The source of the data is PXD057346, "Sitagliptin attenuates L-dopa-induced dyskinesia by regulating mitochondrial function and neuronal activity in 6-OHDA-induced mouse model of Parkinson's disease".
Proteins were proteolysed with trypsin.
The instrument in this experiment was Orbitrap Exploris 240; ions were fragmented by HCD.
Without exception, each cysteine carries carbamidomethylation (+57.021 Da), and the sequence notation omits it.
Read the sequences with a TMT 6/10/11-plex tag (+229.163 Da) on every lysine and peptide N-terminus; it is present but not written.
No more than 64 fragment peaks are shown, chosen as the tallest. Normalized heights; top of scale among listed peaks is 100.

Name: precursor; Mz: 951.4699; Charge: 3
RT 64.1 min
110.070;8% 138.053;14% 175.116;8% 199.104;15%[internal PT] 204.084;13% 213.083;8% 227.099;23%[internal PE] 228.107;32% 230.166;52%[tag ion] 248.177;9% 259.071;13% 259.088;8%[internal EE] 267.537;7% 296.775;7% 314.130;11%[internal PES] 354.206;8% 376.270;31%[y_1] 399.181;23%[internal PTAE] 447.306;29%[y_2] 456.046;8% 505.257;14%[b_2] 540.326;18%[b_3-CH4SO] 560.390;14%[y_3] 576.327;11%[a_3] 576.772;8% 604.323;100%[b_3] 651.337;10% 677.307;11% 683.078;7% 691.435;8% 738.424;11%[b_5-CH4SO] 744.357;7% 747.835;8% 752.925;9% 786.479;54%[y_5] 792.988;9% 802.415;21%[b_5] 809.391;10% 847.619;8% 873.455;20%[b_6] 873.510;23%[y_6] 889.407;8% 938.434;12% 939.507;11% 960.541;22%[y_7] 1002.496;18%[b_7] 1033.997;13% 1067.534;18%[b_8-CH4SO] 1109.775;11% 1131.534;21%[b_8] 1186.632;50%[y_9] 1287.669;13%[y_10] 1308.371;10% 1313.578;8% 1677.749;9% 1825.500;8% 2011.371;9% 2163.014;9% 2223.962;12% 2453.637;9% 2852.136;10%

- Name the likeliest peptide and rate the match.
  M[Oxidation]QVPTAEEM[Oxidation]SSLTPESSPELAK - 99%

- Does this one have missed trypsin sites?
  None present.

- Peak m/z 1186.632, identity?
  m/z 1186.632 corresponds to y_9, i.e. the last 9 residues (PESSPELAK), charge 1+.